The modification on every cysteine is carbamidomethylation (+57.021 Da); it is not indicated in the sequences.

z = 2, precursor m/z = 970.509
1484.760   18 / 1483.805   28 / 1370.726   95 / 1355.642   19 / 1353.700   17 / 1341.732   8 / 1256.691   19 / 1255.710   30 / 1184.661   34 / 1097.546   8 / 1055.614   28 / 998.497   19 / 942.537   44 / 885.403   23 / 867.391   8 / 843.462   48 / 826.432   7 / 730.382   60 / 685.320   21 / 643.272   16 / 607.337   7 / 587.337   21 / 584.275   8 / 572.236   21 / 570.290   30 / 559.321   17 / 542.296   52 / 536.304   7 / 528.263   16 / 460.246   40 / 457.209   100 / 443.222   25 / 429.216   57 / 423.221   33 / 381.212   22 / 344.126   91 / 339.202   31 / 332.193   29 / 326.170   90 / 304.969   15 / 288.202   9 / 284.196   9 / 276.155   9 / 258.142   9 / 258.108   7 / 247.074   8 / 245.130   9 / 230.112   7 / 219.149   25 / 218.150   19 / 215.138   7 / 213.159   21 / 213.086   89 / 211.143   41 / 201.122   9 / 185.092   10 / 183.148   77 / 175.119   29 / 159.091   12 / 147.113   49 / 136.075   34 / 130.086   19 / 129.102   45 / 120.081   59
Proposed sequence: LPDMLN[Deamidated]AEIVLGNVQNAK
Posterior probability: 0.98
PTMs: deamidation on N6 | Formula: C84H142N22O28S | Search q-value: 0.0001 | Measured neutral mass: 1939.003 Da
Identified fragments:
m/z 457.21: b4
m/z 1370.73: y13
m/z 344.13: int(PDM)
m/z 326.17: b3
m/z 213.09: int(PD)
m/z 183.15: a2
m/z 730.38: y7
m/z 429.22: a4
m/z 542.30: y5-17
m/z 147.11: y1
m/z 843.46: y8
m/z 129.10: y1-18
m/z 942.54: y9
m/z 211.14: b2
m/z 460.25: y4
m/z 1184.66: y11
m/z 570.29: b5
m/z 1255.71: y12
m/z 332.19: y3
m/z 1483.81: y14
m/z 1055.61: y10
m/z 443.22: y4-17
m/z 885.40: b8
m/z 685.32: b6
m/z 572.24: int(PDMLN[Deamidated])
m/z 213.16: int(IV)
m/z 218.15: y2
m/z 130.09: y1-17
m/z 998.50: b9
m/z 1353.70: y13-17
m/z 559.32: y5
m/z 643.27: int(PDMLN[Deamidated]A)
m/z 185.09: int(PD-28)
m/z 201.12: y2-17
m/z 245.13: int(ML)
m/z 1097.55: b10
m/z 247.07: int(DM)
m/z 867.39: b8-18
m/z 826.43: y8-17

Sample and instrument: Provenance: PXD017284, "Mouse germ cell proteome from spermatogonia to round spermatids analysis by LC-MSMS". The sample derives from Mus musculus. The protease here was trypsin. Acquisition details: instrument Q Exactive HF, fragmentation HCD.